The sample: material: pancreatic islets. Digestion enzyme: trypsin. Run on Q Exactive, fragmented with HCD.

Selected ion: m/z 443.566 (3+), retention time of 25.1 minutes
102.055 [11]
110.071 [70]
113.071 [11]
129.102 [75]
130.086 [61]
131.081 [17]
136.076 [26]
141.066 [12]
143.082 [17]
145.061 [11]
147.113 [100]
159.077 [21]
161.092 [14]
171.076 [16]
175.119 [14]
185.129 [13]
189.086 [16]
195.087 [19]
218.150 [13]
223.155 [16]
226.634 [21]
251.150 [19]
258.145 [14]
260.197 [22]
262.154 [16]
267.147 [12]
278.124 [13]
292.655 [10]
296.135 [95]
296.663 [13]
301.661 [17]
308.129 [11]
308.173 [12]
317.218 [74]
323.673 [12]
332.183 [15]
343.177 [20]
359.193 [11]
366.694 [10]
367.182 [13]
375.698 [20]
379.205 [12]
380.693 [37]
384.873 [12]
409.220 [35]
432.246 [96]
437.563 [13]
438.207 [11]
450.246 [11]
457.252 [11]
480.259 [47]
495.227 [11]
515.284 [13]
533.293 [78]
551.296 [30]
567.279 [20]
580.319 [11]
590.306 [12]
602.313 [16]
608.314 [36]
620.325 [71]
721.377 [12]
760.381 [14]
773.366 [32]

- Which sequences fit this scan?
  TGHIAAGTSTN[+0.9840]GIK
Reliability: firm, 99%

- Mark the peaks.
  147.113 y1, 260.197 y2, 317.218 y3, 432.246 y4, 533.293 y5, 267.147 y5++, 620.325 y6, 721.377 y7, 159.077 b2, 296.135 b3, 409.220 b4, 480.259 b5, 551.296 b6, 608.314 b7, 129.102 y1-H2O, 130.086 y1-NH3, 515.284 y5-H2O, 258.145 y5-H2O++, 602.313 y6-H2O, 301.661 y6-H2O++, 760.381 y8-H2O, 380.693 y8-H2O++, 141.066 b2-H2O, 278.124 b3-H2O, 590.306 b7-H2O, 131.081 a2, 580.319 a7, 437.563 prec-H2O+++, 143.082 internal AA, 161.092 internal TS-CO, 171.076 internal TS-H2O, 185.129 internal IA, 189.086 internal TS, 195.087 internal GH, 223.155 internal HI-CO, 251.150 internal HI, 308.173 internal GHI, 110.071 Imm-H